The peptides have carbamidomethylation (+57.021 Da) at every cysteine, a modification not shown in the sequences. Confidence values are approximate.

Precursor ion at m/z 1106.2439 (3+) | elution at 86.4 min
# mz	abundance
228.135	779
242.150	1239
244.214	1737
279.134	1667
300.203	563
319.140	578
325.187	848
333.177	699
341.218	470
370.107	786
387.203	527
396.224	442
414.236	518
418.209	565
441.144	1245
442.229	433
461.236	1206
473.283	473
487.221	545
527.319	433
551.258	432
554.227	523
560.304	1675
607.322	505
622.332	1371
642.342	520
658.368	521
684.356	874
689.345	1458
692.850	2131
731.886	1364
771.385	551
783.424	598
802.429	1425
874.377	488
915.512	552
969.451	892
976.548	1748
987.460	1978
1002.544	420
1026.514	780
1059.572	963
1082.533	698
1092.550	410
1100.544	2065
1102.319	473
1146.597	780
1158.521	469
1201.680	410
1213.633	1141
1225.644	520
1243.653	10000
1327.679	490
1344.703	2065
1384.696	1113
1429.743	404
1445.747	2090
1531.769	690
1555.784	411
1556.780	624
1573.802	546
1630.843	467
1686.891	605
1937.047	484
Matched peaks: 1243.653 = y12; 1445.747 = y14; 1100.544 = b11; 1344.703 = y13; 987.460 = b10; 560.304 = y5; 689.345 = y6; 802.429 = y7; 622.332 = y12^2+; 242.150 = int. LQ; 461.236 = y4; 1213.633 = b12; 1384.696 = b14; 1059.572 = y10; 969.451 = b10-H2O; 1146.597 = y11; 228.135 = int. IN; 333.177 = y3; 1082.533 = b11-H2O; 1531.769 = b15; 1556.780 = y15-NH3; 1686.891 = y16; 319.140 = int. NGF; 418.209 = int. NGFV; 915.512 = y8; 771.385 = b8; 1573.802 = y15; 1225.644 = y12-H2O; 642.342 = b7; 1327.679 = b13; 341.218 = b4; 1630.843 = b16; 527.319 = b6; 442.229 = int. PSGSI; 1002.544 = y9; 1555.784 = y15-H2O
Best candidate: ILGGSVDESEIINGFVLQTTPSGSILEVQDAK
Confidence in the match: 99%
PTMs: none
Molecular formula: C145H238N36O52
Monoisotopic mass: 3315.7086 Da
Precursor mass error: +0.4 ppm
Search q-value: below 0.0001
Protein match: CCT-theta (EHI_140600, C4M3N2)
Location: 196-227
Order not fixed by the main ion series: I1-G4, S5-V6, S9-E10, D30-K32

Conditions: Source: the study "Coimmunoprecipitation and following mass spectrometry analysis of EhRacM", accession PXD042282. Taxon: Entamoeba histolytica HM-1:IMSS. For digestion, trypsin was used. Instrument for these spectra: Orbitrap Fusion Lumos.